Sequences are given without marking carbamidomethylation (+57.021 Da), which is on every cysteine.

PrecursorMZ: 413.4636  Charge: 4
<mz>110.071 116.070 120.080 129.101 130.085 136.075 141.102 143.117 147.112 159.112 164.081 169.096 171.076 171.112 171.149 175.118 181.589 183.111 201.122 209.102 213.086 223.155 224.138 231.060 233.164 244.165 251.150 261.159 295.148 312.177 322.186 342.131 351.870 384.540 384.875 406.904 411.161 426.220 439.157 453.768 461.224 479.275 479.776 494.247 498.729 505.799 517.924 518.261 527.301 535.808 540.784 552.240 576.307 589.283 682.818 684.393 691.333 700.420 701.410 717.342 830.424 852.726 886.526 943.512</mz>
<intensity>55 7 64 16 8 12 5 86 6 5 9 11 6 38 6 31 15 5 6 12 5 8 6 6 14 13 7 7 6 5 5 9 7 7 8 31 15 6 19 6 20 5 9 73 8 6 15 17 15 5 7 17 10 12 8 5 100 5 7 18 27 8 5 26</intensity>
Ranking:
1) VAVN(deam)DAHLLQYNHR, fairly confident
Modifications: deamidation on N4; Calculated mass: 1649.8274 Da; Bonds covered: 12 of 13; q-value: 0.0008; Observed mass: 1649.825 Da; Order not shown by the fragments: N4-D5
Peaks accounted for: 110.071 -> imm. H | 136.075 -> imm. Y | 143.117 -> a(2) | 171.112 -> b(2) | 175.118 -> y(1) | 209.102 -> internal AH | 223.155 -> internal HL-CO | 231.060 -> internal N(deam)D | 251.150 -> internal HL | 295.148 -> y(4)++ | 312.177 -> y(2) | 322.186 -> internal AHL | 384.540 -> y(9)+++ | 384.875 -> y(9)+++ isotope | 426.220 -> y(3) | 439.157 -> internal N(deam)DAH | 461.224 -> y(11)+++ | 494.247 -> y(12)+++ | 517.924 -> y(13)+++ | 518.261 -> y(13)+++ isotope | 540.784 -> y(8)++ | 576.307 -> y(9)++ | 589.283 -> y(4) | 682.818 -> y(11)-NH3++ | 691.333 -> y(11)++ | 717.342 -> y(5) | 830.424 -> y(6) | 943.512 -> y(7)

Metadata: The material is from Homo sapiens. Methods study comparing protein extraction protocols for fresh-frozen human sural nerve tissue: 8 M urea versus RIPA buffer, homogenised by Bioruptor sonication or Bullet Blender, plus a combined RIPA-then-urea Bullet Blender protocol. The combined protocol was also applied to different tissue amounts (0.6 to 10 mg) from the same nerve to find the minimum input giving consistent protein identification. Conditions of this sample: material: sural nerve tissue, fresh frozen; extract: RIPA buffer then 8 M urea, Bullet Blender; dose: 4700 µg tissue. Proteolytic enzyme: trypsin. Instrument used: Orbitrap Eclipse. Fragmentation used: HCD.